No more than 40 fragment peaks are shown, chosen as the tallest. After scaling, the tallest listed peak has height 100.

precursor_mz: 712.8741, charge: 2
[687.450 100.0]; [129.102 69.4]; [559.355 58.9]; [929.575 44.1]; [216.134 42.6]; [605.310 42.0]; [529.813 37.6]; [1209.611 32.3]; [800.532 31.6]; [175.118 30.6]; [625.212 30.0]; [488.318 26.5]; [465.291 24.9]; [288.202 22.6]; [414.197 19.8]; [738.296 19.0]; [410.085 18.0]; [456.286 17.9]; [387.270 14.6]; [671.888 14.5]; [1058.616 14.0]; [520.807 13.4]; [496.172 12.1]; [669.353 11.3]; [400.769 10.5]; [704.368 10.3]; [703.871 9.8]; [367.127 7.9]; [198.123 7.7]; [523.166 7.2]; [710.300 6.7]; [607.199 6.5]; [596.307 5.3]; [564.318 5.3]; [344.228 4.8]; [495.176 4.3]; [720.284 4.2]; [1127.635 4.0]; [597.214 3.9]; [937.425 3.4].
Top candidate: SKC(triox)EEIKATVIR
Match confidence: probable, 90%
Molecular formula: C58H105N17O22S | Cleavages seen: 11 of 11 | Observed mass: 1423.734 Da
Ions assigned: y1 = 175.118, y2 = 288.202, y3 = 387.270, y4 = 488.318, y5 = 559.355, y6 = 687.450, y6++ = 344.228, y7 = 800.532, y7++ = 400.769, y8 = 929.575, y8++ = 465.291, y9 = 1058.616, y9++ = 529.813, y10 = 1209.611, y10++ = 605.310, y11++ = 669.353, b2 = 216.134, b3 = 367.127, b4 = 496.172, b5 = 625.212, b6 = 738.296, b8 = 937.425, y8-H2O++ = 456.286, y9-H2O++ = 520.807, y10-H2O++ = 596.307, b2-H2O = 198.123, b5-H2O = 607.199, b6-H2O = 720.284, a5 = 597.214, a6 = 710.300, precursor-H2O++ = 703.871, int C(triox)EE = 410.085, int C(triox)EEI = 523.166, precursor-H2O++ isotope = 704.368

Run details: The study's record names Homo sapiens and Mus musculus. Proteolytic enzyme: trypsin. Which instrument? Q Exactive.